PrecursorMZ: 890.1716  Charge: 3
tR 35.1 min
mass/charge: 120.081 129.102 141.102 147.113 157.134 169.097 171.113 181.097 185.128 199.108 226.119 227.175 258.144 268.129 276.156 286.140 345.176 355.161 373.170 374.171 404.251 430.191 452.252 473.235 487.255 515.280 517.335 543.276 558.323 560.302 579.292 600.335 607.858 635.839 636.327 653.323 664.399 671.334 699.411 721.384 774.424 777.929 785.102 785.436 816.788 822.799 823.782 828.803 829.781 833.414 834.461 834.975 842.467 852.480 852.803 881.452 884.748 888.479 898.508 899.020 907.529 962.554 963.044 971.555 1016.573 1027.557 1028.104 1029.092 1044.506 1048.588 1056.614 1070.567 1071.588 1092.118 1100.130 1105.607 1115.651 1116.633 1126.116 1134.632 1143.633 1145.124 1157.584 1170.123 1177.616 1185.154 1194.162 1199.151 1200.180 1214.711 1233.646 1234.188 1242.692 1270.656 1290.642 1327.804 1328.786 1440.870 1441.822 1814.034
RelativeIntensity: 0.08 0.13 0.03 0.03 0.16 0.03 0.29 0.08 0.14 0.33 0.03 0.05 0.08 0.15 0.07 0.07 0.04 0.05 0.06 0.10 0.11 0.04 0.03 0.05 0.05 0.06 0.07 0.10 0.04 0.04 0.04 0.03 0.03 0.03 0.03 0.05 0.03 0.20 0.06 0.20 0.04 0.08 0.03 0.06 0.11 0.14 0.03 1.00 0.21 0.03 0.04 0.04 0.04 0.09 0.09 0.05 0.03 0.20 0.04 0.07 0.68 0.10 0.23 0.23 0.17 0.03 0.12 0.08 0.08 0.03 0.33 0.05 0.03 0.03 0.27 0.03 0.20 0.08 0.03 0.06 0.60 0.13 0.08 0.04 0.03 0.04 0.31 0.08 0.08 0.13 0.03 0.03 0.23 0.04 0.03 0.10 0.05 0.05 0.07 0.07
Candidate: LAPTSSGLQPFEILVVKNQEIKEK
ID confidence: 99%
Formula: C121H202N30O37 | Intensity explained: 64% | Cleavages seen: 20 of 23 | Stretches of unproven order: P10-E12, Q19-E20
Ion assignments:
mz,ion
907.529,y15²⁺
1143.633,y20²⁺
1056.614,y18²⁺
199.108,int PT
1194.162,y21²⁺
171.113,int GL
1100.130,y19²⁺
963.044,y16-NH3²⁺
971.555,y16²⁺
1242.692,y22²⁺
888.479,y7
1115.651,y9
1016.573,y8
157.134,a2
268.129,int PTS-H2O
185.128,b2
129.102,y1-H2O
1214.711,y10
1028.104,y17²⁺
404.251,y3
543.276,int PTSSGL
962.554,y16-H2O²⁺
1327.804,y11
374.171,int PFE
852.480,y23³⁺
258.144,y2-H2O
181.097,int PT-H2O
120.081,imm F
276.156,y2
899.020,y15-NH3²⁺
286.140,int PTS
517.335,y4
1814.034,y15
373.170,int PTSS
699.411,int PFEILV
1134.632,y20-H2O²⁺
487.255,int PFEI
227.175,int IL
1440.870,y12
774.424,y6
558.323,y9²⁺
898.508,y15-H2O²⁺
345.176,int SSGL
1185.154,y21-H2O²⁺
430.191,int PTSSG
1234.188,y22-NH3²⁺
607.858,y10²⁺
664.399,y11²⁺
147.113,y1
452.252,b5-H2O
169.097,int AP
226.119,int QP
141.102,int AP-CO

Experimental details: Species listed for the study: Cellulophaga lytica and Pseudosulfitobacter pseudonitzschiae. Conditions of this sample: material: cells from agar colonies; medium: RMAR agar (1.2% agar). enzyme=trypsin. Acquisition: HCD on Orbitrap Exploris 480.